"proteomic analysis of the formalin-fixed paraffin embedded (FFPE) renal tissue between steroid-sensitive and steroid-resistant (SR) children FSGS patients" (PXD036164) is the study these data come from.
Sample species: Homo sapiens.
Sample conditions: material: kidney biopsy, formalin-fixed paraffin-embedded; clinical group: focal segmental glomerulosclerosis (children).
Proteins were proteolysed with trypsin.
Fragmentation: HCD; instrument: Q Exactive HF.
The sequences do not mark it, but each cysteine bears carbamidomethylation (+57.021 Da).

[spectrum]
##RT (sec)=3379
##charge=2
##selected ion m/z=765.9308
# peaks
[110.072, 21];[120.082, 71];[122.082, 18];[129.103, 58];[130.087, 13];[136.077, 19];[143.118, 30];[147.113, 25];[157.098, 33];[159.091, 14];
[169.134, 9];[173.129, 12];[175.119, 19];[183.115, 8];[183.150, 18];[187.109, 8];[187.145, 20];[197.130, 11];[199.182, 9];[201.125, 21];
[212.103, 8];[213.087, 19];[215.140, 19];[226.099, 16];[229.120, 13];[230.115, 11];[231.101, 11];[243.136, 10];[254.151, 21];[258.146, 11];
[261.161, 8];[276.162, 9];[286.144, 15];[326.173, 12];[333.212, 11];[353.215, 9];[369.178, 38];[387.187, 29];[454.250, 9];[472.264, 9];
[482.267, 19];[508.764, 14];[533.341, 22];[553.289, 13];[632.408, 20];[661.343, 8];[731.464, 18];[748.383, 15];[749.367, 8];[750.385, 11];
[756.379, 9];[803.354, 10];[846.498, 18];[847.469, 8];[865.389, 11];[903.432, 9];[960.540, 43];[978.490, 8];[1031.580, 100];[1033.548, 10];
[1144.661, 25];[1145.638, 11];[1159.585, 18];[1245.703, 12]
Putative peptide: unassigned